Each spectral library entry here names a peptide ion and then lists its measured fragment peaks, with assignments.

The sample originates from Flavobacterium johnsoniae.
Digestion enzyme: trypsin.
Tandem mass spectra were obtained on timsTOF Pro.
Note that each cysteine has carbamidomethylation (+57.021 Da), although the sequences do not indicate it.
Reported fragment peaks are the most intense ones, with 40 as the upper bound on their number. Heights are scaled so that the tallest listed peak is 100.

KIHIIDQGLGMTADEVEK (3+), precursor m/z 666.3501
421.745 7
439.270 10
463.759 9
481.217 31 y9-H2O^2
492.336 8 b4
504.254 13
511.325 8
524.826 6
538.314 27 b10^2
595.825 7
604.346 12
604.840 12
605.983 8
616.546 6
620.303 10
632.359 11
657.303 9
660.346 34 precursor-H2O^3
660.690 6
662.792 10
686.431 6
690.334 28 y6
791.378 90 y7
798.407 7
809.898 8 y15^2
848.498 10 b7
852.942 9 b16-NH3^2
878.426 6 y16^2
905.515 46
905.520 56 b8
922.422 16 y8
963.549 6
979.440 100 y9
990.625 31
994.944 7
1018.603 68 b9
1035.472 7
1075.626 16 b10
1085.942 8
1997.045 59 precursor
Match confidence: almost certain

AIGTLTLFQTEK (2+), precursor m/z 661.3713
231.116 12
242.144 11
255.130 9
260.157 13
272.161 10 internal-IGT
325.179 19
339.238 10
343.195 10 b4
377.207 10 y3
438.274 9 b5-H2O
467.737 10
476.257 21
505.259 9 y4
529.334 10
539.320 33 b6-H2O
547.295 12
555.289 9
560.301 28 y10-H2O^2
569.801 9
622.841 12
626.847 12
639.814 10
641.309 15
652.324 43 y5
652.364 14 precursor-H2O^2
652.878 16
711.883 14
725.395 13
755.452 12
766.422 21
767.455 9
845.453 11
866.460 100 y7
931.438 11
951.486 35
979.539 15 y8
979.561 12
998.489 13
1137.613 71 y10
1259.681 31
Match confidence: almost certain

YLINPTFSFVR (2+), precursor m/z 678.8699
249.158 7 a2
277.154 34 b2
313.180 4
341.219 3 internal-LIN
346.171 5
374.214 4
391.250 6
427.235 7 y7^2
427.449 3
446.233 4
453.208 4
475.742 8 y8-NH3^2
484.249 7 y8^2
487.248 3 b4-NH3
491.276 3
504.274 7
504.287 7 b4
508.290 13 y4
583.356 4
600.329 3
655.362 7 y5
674.683 4
756.409 15 y6
766.385 4
812.414 4
853.455 100 y7
855.460 7
856.465 9
944.526 4
951.495 4
967.498 54 y8
983.547 6
1066.467 5
1080.580 4 y9
1081.587 14
1083.592 4
1091.559 3
1113.616 3
1204.640 3
1228.624 4
Match confidence: almost certain